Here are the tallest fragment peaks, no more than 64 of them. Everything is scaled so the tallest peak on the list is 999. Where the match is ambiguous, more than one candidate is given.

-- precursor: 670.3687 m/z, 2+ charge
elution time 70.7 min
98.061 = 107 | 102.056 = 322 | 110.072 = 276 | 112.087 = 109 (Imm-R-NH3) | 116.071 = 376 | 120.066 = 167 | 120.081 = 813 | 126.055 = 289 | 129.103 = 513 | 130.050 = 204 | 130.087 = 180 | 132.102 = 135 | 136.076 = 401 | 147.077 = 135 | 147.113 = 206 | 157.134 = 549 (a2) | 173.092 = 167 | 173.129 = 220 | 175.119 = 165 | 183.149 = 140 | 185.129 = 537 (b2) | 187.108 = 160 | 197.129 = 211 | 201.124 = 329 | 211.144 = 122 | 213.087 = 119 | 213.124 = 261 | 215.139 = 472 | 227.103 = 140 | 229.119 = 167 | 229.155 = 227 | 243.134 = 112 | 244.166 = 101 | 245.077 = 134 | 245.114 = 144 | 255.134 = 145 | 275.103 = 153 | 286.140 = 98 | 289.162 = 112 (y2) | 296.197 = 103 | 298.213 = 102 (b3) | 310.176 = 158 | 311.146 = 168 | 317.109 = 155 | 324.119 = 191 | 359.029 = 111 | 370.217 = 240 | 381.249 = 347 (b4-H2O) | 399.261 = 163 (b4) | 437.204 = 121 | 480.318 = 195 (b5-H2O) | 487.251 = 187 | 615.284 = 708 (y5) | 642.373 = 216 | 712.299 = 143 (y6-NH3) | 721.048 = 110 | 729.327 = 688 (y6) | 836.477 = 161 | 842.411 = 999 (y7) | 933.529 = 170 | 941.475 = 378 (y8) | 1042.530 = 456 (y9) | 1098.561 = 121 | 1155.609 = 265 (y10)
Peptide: AILTVLNPNDRN - 99%
PTMs: none
Elemental formula: C57H98N18O19
Error: -2.0 ppm
Neutral mass: 1338.723 Da
Cleavage: one end was not made by the enzyme

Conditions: For digestion, trypsin was used. MS/MS acquired on Q Exactive.